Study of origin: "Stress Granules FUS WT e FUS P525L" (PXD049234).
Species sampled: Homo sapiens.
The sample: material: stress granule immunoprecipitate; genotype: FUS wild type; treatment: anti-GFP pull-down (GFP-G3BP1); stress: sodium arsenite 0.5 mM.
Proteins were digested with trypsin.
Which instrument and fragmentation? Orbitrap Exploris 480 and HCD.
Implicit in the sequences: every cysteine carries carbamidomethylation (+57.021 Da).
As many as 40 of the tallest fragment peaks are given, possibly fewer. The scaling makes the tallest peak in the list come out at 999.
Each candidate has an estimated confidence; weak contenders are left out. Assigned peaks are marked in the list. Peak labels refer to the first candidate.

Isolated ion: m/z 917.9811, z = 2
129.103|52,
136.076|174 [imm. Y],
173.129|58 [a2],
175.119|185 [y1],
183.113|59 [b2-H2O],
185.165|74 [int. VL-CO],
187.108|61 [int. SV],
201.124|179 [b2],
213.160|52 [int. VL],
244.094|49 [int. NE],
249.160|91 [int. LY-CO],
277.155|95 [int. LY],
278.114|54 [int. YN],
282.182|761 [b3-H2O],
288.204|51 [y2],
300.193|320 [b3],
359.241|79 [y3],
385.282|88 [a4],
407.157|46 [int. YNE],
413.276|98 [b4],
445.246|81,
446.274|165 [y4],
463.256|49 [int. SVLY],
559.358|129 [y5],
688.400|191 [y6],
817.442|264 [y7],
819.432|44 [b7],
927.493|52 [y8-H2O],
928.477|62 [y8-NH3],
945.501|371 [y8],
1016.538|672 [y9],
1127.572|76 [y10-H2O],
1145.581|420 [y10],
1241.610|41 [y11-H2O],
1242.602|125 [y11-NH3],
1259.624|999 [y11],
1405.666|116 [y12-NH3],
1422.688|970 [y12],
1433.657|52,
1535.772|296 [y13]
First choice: LSVLYNEAQEELSALR
P(correct): 0.99
Alternatives: none found
PTMs: none; Calculated mass: 1833.9472 Da; Mass error: +0.2 ppm; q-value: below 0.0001; Source protein: Centrosomal protein of 135 kDa (CEP135, Q66GS9); Protein positions: 536-551; Protein's organism: Homo sapiens; Order not shown by the fragments: L1-S2